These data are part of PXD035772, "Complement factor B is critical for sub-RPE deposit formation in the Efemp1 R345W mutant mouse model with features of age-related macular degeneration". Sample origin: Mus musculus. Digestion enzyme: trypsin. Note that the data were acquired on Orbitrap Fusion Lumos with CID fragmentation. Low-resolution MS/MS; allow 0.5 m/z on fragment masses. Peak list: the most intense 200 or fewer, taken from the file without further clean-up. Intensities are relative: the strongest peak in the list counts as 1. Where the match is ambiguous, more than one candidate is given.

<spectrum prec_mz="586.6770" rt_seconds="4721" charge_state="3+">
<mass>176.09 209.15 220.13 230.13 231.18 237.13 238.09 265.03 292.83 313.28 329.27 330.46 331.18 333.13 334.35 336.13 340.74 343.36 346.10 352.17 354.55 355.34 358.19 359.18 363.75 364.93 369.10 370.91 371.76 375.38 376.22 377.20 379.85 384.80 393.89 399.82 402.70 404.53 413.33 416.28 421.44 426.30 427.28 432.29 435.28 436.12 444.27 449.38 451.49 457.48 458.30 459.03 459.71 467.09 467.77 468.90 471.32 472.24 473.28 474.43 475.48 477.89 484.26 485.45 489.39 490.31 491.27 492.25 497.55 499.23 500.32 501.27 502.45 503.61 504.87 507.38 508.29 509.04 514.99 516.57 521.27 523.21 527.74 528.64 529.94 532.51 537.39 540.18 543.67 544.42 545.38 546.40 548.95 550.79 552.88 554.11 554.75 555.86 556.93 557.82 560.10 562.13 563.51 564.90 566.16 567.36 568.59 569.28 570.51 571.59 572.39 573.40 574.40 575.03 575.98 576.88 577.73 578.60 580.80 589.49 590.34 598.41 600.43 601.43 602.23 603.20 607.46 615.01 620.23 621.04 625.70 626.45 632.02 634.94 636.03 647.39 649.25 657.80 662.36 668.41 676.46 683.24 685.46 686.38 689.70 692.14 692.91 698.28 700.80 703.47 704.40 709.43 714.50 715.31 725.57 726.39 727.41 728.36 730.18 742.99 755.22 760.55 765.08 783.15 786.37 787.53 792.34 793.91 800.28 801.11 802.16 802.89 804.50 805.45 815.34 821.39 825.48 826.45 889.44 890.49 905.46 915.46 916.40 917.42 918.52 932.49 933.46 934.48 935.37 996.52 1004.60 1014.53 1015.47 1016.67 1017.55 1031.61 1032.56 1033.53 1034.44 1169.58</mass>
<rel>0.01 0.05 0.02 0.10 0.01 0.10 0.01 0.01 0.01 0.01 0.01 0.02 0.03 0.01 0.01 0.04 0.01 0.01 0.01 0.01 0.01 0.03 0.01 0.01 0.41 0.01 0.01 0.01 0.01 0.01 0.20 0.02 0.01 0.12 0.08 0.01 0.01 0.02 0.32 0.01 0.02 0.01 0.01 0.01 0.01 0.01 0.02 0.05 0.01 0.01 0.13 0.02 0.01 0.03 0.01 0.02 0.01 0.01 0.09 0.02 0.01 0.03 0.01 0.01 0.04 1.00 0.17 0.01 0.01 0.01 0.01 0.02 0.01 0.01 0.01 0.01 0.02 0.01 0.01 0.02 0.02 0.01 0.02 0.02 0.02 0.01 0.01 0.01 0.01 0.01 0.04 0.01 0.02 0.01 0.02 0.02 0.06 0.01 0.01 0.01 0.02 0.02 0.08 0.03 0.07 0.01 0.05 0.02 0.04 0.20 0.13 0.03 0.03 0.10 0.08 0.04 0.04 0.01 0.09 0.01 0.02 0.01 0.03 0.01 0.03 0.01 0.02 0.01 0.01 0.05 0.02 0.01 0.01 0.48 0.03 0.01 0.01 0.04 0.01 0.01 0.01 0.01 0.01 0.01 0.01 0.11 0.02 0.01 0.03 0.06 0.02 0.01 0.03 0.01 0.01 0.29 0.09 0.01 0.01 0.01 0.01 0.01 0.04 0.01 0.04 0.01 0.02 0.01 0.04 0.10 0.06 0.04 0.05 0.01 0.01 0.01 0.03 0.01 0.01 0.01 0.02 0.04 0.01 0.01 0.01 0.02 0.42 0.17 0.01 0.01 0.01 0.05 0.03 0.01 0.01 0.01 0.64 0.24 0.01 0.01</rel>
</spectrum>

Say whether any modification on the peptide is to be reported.
Yes. To report: a TMT 6/10/11-plex tag on the N-terminus and a TMT 6/10/11-plex tag on K12.

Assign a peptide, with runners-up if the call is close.
[TMT6plex]-TLTGTTEVHVNK[TMT6plex] (almost certain, 99%)

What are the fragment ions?
331.18 [b1], 363.75 [y4++], 376.22 [y1], 377.20 [y1 13C], 413.33 [y5++], 444.27 [b2], 458.30 [b7-H2O++], 473.28 [y2-NH3], 474.43 [y2-NH3 13C], 477.89 [y6++], 490.31 [y2], 491.27 [y2 13C], 545.38 [b3], 546.40 [b3 13C], 580.80 [precursor-H2O+++], 602.23 [b4], 603.20 [b4 13C], 607.46 [y9++], 634.94 [b10++], 657.80 [y10++], 692.14 [b11++], 703.47 [b5], 704.40 [b5 13C], 714.50 [y11++], 726.39 [y4], 727.41 [y4 13C], 786.37 [b6-H2O], 787.53 [b6-H2O 13C], 804.50 [b6], 805.45 [b6 13C], 825.48 [y5], 826.45 [y5 13C], 915.46 [b7-H2O], 916.40 [b7-H2O 13C], 933.46 [b7], 934.48 [b7 13C], 1014.53 [b8-H2O], 1015.47 [b8-H2O 13C], 1032.56 [b8], 1033.53 [b8 13C]